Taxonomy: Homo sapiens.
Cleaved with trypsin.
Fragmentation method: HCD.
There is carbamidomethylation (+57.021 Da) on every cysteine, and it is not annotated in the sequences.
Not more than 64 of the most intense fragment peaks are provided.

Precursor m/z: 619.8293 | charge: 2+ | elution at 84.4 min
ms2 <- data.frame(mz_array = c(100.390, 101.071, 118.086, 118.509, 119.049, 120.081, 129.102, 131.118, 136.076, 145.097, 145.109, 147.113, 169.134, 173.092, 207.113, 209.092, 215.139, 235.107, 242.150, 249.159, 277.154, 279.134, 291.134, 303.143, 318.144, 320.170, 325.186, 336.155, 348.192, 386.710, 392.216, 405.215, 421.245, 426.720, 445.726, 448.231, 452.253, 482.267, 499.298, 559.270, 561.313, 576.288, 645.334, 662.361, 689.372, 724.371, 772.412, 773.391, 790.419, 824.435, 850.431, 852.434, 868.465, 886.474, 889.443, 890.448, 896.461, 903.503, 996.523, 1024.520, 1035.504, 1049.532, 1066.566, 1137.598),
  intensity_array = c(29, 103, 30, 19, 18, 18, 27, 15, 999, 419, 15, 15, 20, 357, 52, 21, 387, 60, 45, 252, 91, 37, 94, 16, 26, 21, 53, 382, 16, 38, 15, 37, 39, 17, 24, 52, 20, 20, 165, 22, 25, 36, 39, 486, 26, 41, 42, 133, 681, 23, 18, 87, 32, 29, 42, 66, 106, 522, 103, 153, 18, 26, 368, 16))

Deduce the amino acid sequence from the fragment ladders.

Precursor: m/z 619.8293; charge: 2+; neutral mass: 1237.644 Da.

y ladder (C-terminus first), start = water + proton (19.018):
y1 118.086: +99.068 = V
y2 215.139: +97.053 = P
y4 499.298: +284.159 = possibly Q + R
y5 662.361: +163.063 = Y
y6 790.419: +128.058 = Q
y7 903.503: +113.084 = L/I
y8 1066.566: +163.063 = Y
y9 1137.598: +71.032 = A
Intact peptide (MH+) less the final y ion: 101.05 = T

For the b series, read from the N-terminus and start from a proton (1.007):
b2 173.092: +172.085 = possibly A + T
b3 336.155: +163.063 = Y
b(n) 896.461: +560.306 = an unassigned stretch
b(n) 1024.520: +128.059 = Q
Last b ion to MH+ minus water: 196.12 = possibly P + V

Across the two ladders, b 896.461 to the complement of y 499.298: 156.10 = R

The sequence assigned to this spectrum is TAYLQYRQPV, and its computed mass is 1237.646 Da. These steps cannot tell L from I.

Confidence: 99%
Matched peaks: Y immonium = 136.076, y6 = 790.419, y7 = 903.503, y5 = 662.361, a2 = 145.097, y2 = 215.139, b3 = 336.155, y8 = 1066.566, b2 = 173.092, internal YL-CO = 249.159, y4 = 499.298, b8 = 1024.520, y6-NH3 = 773.391, b7 = 896.461, Q immonium = 101.071, a8 = 996.523, internal YL = 277.154, internal AY = 235.107, y3-H2O = 325.186, internal QYR = 448.231, internal AY-CO = 207.113, internal LQ = 242.150, y5-NH3 = 645.334, internal YLQ = 405.215, internal QYRQ = 576.288, a7 = 868.465, y1 = 118.086, y7-NH3 = 886.474, y8-NH3 = 1049.532, b3-H2O = 318.144, internal LQYR = 561.313, internal YR = 320.170, y4-NH3 = 482.267, y7++ = 452.253, y9 = 1137.598, internal AYL = 348.192